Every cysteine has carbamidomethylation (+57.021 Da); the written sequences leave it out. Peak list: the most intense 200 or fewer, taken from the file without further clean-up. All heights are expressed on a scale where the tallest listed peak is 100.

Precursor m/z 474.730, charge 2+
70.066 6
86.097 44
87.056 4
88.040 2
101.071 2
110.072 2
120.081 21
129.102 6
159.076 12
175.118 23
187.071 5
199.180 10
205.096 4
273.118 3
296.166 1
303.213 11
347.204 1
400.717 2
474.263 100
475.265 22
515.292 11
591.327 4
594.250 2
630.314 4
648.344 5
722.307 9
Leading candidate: DANGPFATR (0.99)
Calculated monoisotopic mass: 947.4461 Da
Protein's organism: Pseudomonas putida
Observed mass: 947.445 Da
Annotation:
175.118: y(1)
120.081: imm F
159.076: a(2)
70.066: imm P
187.071: b(2)
648.344: y(6)
591.327: y(5)
87.056: imm N
273.118: a(3)
88.040: a(1)
347.204: y(3)
296.166: y(5) 2+

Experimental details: Sample organism: Pseudomonas putida KT2440. Conditions of this sample: strain: PaW85 (KT2440 isogenic); material: whole cells; genotype: wild type; medium: M9 glucose + casamino acids; time: mid-log phase. Digestion was done with trypsin. The measurements were made on LTQ Orbitrap XL.